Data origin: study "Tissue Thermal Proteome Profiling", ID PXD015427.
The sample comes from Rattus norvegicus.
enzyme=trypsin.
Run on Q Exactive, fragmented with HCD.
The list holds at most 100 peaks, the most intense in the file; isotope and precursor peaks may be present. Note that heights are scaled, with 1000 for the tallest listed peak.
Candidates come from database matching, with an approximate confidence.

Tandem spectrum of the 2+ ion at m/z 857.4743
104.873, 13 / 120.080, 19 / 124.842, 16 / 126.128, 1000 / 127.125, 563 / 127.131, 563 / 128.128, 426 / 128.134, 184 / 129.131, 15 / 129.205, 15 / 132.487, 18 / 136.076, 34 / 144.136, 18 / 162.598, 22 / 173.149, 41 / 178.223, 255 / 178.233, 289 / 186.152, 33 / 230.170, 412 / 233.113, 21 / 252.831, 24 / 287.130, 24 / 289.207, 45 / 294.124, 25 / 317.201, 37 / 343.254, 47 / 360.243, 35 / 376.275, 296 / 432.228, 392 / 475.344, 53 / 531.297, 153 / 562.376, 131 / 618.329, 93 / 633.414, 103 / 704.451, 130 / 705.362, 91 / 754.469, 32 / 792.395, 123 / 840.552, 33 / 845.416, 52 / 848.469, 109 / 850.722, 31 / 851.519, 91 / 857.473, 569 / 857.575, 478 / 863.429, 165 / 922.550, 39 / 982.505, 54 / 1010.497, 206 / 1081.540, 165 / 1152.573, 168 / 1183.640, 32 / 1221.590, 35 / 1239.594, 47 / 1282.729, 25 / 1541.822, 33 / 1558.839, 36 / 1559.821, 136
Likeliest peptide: (tmt)-SDVSSSAFAASVK(tmt)
Confidence: very high, 99%
Modified residues: a TMT 6/10/11-plex tag on the N-terminus and a TMT 6/10/11-plex tag on K13
Calculated monoisotopic mass: 1712.9351 Da
Explained intensity: 79%
Measured neutral mass: 1712.934 Da
Matched peaks: {"120.080": "imm(F)", "126.128": "tag reporter", "127.125": "tag reporter", "127.131": "tag reporter", "128.128": "tag reporter", "128.134": "tag reporter", "129.131": "tag reporter", "230.170": "whole tag", "289.207": "a1", "317.201": "b1", "376.275": "y1", "432.228": "b2", "475.344": "y2", "531.297": "b3", "562.376": "y3", "618.329": "b4", "633.414": "y4", "704.451": "y5", "705.362": "b5", "792.395": "b6", "845.416": "b7-H2O", "848.469": "precursor-H2O(2+)", "851.519": "y6", "857.473": "precursor(2+)", "863.429": "b7", "922.550": "y7", "982.505": "a8", "1010.497": "b8", "1081.540": "b9", "1152.573": "b10", "1183.640": "y10", "1221.590": "b11-H2O", "1239.594": "b11", "1282.729": "y11"}